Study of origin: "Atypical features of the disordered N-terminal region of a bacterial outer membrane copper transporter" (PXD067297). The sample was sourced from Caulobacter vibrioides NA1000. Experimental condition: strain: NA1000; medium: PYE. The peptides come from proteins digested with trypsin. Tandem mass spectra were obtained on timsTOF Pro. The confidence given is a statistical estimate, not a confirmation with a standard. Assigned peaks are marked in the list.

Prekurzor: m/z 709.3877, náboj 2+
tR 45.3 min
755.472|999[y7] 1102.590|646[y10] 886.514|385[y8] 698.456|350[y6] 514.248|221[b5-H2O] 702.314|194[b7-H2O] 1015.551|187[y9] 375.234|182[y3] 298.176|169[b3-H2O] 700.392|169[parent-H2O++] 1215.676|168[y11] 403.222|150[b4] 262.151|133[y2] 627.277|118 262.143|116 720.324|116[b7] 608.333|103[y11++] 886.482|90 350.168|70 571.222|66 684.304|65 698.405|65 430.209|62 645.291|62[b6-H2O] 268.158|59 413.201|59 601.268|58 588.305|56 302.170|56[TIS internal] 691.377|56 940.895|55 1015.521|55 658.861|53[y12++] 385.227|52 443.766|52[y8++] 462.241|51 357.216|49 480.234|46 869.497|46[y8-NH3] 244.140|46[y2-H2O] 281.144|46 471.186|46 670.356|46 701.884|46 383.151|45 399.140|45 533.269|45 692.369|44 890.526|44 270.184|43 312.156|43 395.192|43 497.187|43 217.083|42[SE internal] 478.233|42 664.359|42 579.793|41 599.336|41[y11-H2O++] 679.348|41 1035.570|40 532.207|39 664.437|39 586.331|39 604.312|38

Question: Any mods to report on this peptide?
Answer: No, none.

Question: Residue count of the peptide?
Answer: A total of 13 residues.

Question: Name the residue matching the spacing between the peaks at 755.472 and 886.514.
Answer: Gap of 131.042 observed, consistent with residue mass 131.040 for methionine (M).

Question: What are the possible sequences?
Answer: TTISEMGPLLLSR, 0.99

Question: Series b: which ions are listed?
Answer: b4 and b7.

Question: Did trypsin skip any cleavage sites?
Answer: None.

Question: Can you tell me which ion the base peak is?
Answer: m/z 755.472 is assigned as y7, that is, the last 7 residues (GPLLLSR), charge 1+.